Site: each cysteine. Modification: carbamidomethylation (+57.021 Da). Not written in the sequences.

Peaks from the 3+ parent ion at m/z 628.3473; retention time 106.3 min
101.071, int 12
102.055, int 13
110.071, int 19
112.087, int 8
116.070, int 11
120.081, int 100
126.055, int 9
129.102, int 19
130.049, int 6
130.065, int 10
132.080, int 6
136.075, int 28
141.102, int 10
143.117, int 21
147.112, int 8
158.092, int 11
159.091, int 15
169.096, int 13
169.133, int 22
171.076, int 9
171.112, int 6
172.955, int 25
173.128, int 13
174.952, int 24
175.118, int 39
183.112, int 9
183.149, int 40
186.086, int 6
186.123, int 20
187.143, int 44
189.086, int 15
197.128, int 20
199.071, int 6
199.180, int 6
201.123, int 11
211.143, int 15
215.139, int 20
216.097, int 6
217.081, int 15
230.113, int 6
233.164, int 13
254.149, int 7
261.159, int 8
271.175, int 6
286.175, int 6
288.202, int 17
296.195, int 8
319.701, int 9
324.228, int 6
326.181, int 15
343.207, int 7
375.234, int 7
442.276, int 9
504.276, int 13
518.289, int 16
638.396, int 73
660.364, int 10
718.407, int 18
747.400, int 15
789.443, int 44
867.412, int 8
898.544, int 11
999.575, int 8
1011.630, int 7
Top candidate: SESETQPLIFLPVVPAR, 99%
Modifications: none | Monoisotopic mass: 1882.0200 Da | Precursor mass error: +0.0 ppm | Explained intensity: 36% | Protein: Bm7169, isoform g; Bm7169, isoform h (Bm7169, A0A4E9FUD2) | Measured neutral mass: 1882.020 Da | Residues the ladder does not order: S1-E2, S3-L8, F10-L11, P15-A16
Fragment annotation:
120.081	immonium F
638.396	y6
175.118	y1
217.081	b2
326.181	y3-NH3
189.086	a2
102.055	immonium E
101.071	immonium Q
158.092	y1-NH3
898.544	y8
319.701	y6++
442.276	y4
296.195	int. PVV
112.087	immonium R-NH3
343.207	y3
1011.630	y9
324.228	int. PLI
271.175	y5++
199.071	b2-H2O

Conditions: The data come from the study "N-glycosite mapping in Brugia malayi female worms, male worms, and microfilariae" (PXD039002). Material from Brugia malayi was analysed. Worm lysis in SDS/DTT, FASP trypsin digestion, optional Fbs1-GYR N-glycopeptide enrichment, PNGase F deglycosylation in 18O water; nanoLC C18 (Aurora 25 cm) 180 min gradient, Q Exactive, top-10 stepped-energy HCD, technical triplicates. Sample details: material: microfilariae; time: microfilariae; treatment: PNGase F deglycosylation in 18O water; extract: total tryptic peptides (no enrichment). Proteins were subjected to digestion with trypsin. MS instrument: Q Exactive | fragmentation: HCD.